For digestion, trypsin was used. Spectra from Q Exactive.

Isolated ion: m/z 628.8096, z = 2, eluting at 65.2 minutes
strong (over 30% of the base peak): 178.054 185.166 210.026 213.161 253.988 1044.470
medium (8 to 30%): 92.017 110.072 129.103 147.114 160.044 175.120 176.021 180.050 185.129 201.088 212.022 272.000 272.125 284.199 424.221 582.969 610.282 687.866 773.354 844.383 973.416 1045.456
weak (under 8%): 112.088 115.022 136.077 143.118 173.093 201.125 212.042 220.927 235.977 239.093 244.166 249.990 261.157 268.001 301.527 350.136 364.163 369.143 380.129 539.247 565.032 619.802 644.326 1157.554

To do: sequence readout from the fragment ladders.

The precursor ion (m/z 628.8096, charge 2+) has a neutral mass of 1255.605 Da.

Beginning at water plus a proton (19.018), read the y ions from the C-terminus:
y1 147.114: +128.096 = K
y2 261.157: +114.043 = N
y3 424.221: +163.064 = Y
y4 539.247: +115.026 = D
y5 610.282: +71.035 = A
y6 773.354: +163.072 = Y
y7 844.383: +71.029 = A
y9 1044.470: +200.087 = a gap that could be A + E
y10 1157.554: +113.084 = L/I
From the end of the y ladder to the whole peptide (MH+): 99.06 = V

Series: b; read from: N-terminus; start: a proton (1.007):
b2 213.161: +212.154 = a gap that could be L/I + V
b3 284.199: +71.038 = A

Across the two ladders, b 284.199 to the complement of y 844.383: 129.04 = E

The match is VLAEAYADYNK (calculated mass 1255.608 Da). Telling L from I takes more than these masses.

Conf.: firm
Ions assigned: 129.103 = y1-H2O; 136.077 = Imm-Y; 147.114 = y1; 185.166 = a2; 213.161 = b2; 261.157 = y2; 272.125 = internal AEA; 284.199 = b3; 350.136 = internal YAD; 424.221 = y3; 539.247 = y4; 610.282 = y5; 773.354 = y6; 844.383 = y7; 1044.470 = y9; 1157.554 = y10